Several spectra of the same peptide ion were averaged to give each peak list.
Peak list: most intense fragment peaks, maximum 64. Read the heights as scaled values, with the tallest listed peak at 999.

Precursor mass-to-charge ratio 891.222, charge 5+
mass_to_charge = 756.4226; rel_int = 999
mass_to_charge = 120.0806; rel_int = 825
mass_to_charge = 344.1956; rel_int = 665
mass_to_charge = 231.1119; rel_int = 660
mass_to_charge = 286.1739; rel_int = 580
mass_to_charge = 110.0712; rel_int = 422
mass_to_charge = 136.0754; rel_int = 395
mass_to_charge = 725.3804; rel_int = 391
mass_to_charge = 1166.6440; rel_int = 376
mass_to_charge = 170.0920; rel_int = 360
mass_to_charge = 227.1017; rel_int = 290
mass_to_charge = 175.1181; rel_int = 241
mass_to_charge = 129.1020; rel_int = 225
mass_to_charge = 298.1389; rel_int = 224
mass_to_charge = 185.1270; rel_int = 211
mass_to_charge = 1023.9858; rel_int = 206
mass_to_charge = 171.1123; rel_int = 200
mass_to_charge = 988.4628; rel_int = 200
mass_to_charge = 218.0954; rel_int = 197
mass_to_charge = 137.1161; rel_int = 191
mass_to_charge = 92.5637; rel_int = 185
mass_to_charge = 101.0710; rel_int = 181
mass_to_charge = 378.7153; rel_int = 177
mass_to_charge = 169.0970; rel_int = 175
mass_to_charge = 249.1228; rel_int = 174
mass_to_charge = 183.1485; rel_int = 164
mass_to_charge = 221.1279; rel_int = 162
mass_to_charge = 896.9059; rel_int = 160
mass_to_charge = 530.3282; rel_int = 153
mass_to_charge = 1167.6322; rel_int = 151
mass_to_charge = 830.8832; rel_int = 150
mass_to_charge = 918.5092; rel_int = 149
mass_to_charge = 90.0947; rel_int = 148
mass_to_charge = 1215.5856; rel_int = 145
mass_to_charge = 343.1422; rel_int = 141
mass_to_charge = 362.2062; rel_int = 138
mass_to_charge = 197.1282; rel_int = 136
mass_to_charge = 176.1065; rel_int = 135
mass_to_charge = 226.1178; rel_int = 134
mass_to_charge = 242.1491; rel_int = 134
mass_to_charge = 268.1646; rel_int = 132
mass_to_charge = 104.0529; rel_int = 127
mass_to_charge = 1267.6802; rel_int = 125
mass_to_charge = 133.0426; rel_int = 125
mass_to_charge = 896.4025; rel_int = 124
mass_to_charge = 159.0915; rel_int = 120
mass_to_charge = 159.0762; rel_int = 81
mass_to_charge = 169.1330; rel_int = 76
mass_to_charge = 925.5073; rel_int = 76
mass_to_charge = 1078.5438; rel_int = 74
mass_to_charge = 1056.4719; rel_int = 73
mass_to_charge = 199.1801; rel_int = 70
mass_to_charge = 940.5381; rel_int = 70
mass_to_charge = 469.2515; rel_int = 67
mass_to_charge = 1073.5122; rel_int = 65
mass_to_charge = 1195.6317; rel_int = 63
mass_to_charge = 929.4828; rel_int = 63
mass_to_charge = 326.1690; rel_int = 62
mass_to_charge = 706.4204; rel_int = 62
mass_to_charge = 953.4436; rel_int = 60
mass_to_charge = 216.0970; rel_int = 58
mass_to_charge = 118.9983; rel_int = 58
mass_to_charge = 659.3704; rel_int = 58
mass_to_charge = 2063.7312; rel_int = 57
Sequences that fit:
* FTLLPTC(cam)C(cam)LGNCDKGPNMMIDEDTHAHLTPEAIPELLER (probable)
Modified residues: carbamidomethylation on C7 and carbamidomethylation on C8 | Elemental formula: C190H303N51O62S5 | Theoretical neutral mass: 4451.0728 Da | Bond coverage: 9 of 38 | Source protein: NADH-quinone oxidoreductase subunit E (nuoE, P0AFD1) | Species: Escherichia coli
Ion assignments: 175.1181 = y1, 530.3282 = y4, 659.3704 = y5, 756.4226 = y6, 378.7153 = y6 2+, 940.5381 = y8, 1166.6440 = y10, 1267.6802 = y11, 249.1228 = b2, 362.2062 = b3, 231.1119 = b2-H2O, 344.1956 = b3-H2O, 221.1279 = a2, 171.1123 = LG internal, 185.1270 = AI internal, 227.1017 = PE internal, 298.1389 = PEA internal, 343.1422 = PNM internal, 104.0529 = imm(M), 110.0712 = imm(H), 120.0806 = imm(F), 133.0426 = imm(C(cam)), 1167.6322 = y10 isotope

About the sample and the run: Species sampled: Escherichia coli. Frag. method: HCD.